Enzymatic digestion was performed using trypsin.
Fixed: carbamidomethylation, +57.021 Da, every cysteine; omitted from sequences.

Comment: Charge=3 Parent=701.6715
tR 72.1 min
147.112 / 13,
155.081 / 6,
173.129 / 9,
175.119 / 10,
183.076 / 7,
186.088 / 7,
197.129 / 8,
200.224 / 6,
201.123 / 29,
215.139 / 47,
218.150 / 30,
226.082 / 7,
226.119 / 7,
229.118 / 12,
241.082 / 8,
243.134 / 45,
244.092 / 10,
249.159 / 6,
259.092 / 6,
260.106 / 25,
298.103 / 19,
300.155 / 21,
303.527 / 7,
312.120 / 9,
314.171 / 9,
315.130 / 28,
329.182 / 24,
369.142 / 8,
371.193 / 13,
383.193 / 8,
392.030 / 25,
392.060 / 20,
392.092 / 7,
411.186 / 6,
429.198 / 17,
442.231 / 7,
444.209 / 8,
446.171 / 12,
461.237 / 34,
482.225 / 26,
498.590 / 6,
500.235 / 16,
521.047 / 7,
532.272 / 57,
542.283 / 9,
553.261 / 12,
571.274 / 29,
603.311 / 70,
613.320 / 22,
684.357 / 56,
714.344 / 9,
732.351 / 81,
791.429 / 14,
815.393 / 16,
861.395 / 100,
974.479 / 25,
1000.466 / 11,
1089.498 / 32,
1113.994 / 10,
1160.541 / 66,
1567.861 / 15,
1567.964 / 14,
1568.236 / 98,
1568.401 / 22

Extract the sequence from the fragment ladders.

Precursor m/z = 701.6715, charge = 3+, neutral mass = 2101.993 Da.

From a start of water plus a proton (19.018), the y ions read from the C-terminal end:
y1 147.112: +128.094 = K
y2 218.150: +71.038 = A
y4 461.237: +243.087 = a gap consistent with D + Q, or E + N, or G + W
y5 532.272: +71.035 = A
y6 603.311: +71.039 = A
y7 732.351: +129.040 = E
y8 861.395: +129.044 = E
y9 974.479: +113.084 = L/I
y10 1089.498: +115.019 = D
y11 1160.541: +71.043 = A
Subtracting the last y ion from MH+: 942.46 = unidentified residues

b series, reading in from the N-terminus, initial value a proton (1.007):
b2 243.134: +242.127 = a gap consistent with E + L/I, or K + N
b3 314.171: +71.037 = A
b4 429.198: +115.027 = D
b5 542.283: +113.085 = L/I
b6 613.320: +71.037 = A
b7 684.357: +71.037 = A
b8 815.393: +131.036 = M

Between the cleavages of b 815.393 and y 1160.541, by the precursor mass: 128.07 = Q

Sequence with mass gaps: <242.127>ADLAAMQADLEEAA<243.087>AK. Leu and Ile weigh the same, so both are written L.

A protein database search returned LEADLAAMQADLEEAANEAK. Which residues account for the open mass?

The gap of 242.127 is LE, calculated 242.127.
The gap of 243.087 is NE, calculated 243.086.
The peptide's calculated mass is 2101.984 Da.

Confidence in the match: 0.99
Ions assigned:
147.112: y1
218.150: y2
461.237: y4
532.272: y5
603.311: y6
732.351: y7
861.395: y8
974.479: y9
1089.498: y10
1160.541: y11
243.134: b2
314.171: b3
429.198: b4
542.283: b5
613.320: b6
684.357: b7
815.393: b8
201.123: y2-NH3
329.182: y3-H2O
444.209: y4-NH3
714.344: y7-H2O
411.186: b4-H2O
215.139: a2
186.088: internal-AN
226.082: internal-NE-H2O
229.118: internal-DL
241.082: internal-EE-H2O
244.092: internal-NE
259.092: internal-EE
260.106: internal-MQ
300.155: internal-ADL
315.130: internal-QAD
371.193: internal-ADLA
446.171: internal-MQAD